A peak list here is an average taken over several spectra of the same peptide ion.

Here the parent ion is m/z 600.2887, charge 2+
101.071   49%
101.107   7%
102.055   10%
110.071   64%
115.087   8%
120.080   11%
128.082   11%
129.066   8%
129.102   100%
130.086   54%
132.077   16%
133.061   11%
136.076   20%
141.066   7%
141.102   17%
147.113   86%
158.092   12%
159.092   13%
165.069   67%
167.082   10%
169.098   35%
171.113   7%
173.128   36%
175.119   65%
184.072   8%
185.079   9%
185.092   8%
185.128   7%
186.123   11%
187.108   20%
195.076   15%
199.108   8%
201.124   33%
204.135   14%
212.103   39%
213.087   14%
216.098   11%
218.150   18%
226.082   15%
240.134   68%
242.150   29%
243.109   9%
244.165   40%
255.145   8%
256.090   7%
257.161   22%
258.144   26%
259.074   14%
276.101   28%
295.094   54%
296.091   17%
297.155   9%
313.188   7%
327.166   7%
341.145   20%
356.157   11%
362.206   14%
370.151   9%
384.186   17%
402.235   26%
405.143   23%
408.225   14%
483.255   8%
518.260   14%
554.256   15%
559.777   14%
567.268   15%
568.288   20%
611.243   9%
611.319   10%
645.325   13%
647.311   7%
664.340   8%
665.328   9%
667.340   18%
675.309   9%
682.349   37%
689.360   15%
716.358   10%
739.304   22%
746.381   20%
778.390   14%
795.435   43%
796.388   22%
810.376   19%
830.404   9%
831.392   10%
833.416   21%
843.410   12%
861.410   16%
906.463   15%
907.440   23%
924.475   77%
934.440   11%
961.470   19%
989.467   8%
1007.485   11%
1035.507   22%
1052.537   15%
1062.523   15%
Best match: M[+15.9949]QELAQVSQK and a sodium ion in place of a proton (+21.982 Da), position not fixed by the fragments
P(correct): 0.99
Next best: none
Source protein: Chaperone protein DnaK (dnaK, P0A6Y8) | Position in protein: 588-597 | Species: Escherichia coli
Fragment ions:
* 169.098 = y1
* 297.155 = y2
* 384.186 = y3
* 483.255 = y4
* 611.319 = y5
* 682.349 = y6
* 795.435 = y7
* 924.475 = y8
* 1052.537 = y9
* 276.101 = b2
* 405.143 = b3
* 664.340 = y6-H2O
* 665.328 = y6-NH3
* 906.463 = y8-H2O
* 907.440 = y8-NH3
* 1035.507 = y9-NH3
* 518.260 = y9-NH3 2+
* 212.103 = b2-CH4SO
* 259.074 = b2-NH3
* 341.145 = b3-CH4SO
* 568.288 = precursor-CH4SO 2+
* 313.188 = internal LAQ
* 101.071 = Q immonium
* 101.107 = K immonium
* 102.055 = E immonium

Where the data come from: Source organism: Escherichia coli. The experiment used HCD for fragmentation.